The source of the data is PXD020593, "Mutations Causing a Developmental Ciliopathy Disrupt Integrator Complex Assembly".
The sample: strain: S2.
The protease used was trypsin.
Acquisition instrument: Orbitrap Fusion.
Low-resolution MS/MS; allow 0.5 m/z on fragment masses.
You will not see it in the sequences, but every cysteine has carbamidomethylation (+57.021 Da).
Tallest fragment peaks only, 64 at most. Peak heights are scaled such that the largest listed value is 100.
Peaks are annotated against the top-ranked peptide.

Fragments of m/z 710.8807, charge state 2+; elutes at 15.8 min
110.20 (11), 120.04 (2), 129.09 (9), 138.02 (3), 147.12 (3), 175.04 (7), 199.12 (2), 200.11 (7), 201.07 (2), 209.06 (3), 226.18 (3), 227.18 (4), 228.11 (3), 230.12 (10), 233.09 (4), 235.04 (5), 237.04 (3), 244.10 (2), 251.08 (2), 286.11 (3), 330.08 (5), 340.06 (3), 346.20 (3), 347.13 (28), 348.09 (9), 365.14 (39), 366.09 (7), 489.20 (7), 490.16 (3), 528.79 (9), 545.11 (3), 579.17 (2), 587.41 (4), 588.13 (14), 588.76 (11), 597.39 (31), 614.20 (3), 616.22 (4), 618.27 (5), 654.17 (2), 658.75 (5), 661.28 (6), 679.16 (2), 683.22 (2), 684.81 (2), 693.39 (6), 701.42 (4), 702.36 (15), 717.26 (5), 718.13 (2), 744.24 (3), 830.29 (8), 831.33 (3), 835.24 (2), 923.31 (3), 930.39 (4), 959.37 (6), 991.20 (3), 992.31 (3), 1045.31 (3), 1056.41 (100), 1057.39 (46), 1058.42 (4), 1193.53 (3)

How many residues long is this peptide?
The peptide is 12 residues long.

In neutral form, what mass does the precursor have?
With 1.00728 as the proton mass, (m/z − 1.00728) × 2 = 1419.747 Da.

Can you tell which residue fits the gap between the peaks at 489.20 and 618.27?
Observed 129.07, residue mass 129.04, matched to glutamate (E).

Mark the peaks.
1056.41 [y(9)] | 1057.39 [y(9) isotope] | 365.14 [b(3)] | 597.39 [y(10)^2+] | 347.13 [b(3)-H2O] | 588.13 [y(10)-H2O^2+] | 528.79 [y(9)^2+] | 830.29 [y(7)] | 200.11 [a(2)] | 489.20 [y(4)] | 366.09 [b(3) isotope] | 175.04 [y(1)] | 959.37 [y(8)] | 618.27 [y(5)] | 717.26 [y(6)] | 1193.53 [y(10)] | 286.11 [y(2)-NH3] | 831.33 [y(7) isotope] | 490.16 [y(4) isotope] | 718.13 [y(6) isotope]

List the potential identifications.
NLHPELVESVQR (almost certain, 99%)

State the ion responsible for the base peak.
m/z 1056.41: y(9), the last 9 residues (PELVESVQR), charge 1+.

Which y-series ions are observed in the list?
y1, y4, y5, y6, y7, y8, y9 and y10.